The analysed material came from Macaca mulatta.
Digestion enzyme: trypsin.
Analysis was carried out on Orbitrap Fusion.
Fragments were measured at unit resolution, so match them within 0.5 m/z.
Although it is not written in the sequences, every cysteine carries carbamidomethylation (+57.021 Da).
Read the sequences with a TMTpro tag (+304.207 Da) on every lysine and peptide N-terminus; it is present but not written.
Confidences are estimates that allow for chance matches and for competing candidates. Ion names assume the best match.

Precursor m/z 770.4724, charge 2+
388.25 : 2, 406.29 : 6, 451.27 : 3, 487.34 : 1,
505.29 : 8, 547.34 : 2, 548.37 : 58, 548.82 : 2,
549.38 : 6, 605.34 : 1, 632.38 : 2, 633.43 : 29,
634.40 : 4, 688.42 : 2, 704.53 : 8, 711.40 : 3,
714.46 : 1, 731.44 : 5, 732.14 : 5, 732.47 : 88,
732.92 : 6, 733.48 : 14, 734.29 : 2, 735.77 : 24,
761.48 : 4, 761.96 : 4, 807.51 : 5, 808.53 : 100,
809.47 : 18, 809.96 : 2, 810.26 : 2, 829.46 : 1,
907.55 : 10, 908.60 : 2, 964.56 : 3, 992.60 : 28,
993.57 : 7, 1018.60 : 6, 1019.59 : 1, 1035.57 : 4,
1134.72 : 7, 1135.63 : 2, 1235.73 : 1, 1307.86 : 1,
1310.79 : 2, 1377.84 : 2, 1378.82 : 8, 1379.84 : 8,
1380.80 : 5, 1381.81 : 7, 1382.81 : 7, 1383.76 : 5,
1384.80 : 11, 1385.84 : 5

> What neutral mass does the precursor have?
Computed: 1538.930 Da. Method: (m/z − 1.00728) × 2.

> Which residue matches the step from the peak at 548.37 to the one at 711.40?
The peaks are 163.03 apart, matching tyrosine (Y) with residue mass 163.06.

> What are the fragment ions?
y4 at 808.53, b4 at 732.47, y2 at 548.37, b3 at 633.43, b6 at 992.60, y4 iso1 at 809.47, y5 at 907.55, b2 at 505.29, a4 at 704.53, b6 iso1 at 993.57, y7 at 1134.72, y6-NH3 at 1018.60, b1 at 406.29, prec-H2O 2+ at 761.48, y6 at 1035.57, b3 iso1 at 634.40, y3 at 711.40, y1 at 451.27, a6 at 964.56, y7 iso1 at 1135.63, y5 iso1 at 908.60, b4-H2O at 714.46, b2-H2O at 487.34, y6-NH3 iso1 at 1019.59

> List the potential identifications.
TVQVPYPK (confidence 99%)

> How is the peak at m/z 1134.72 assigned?
The m/z 1134.72 peak is y7, meaning the last 7 residues (VQVPYPK), charge 1+.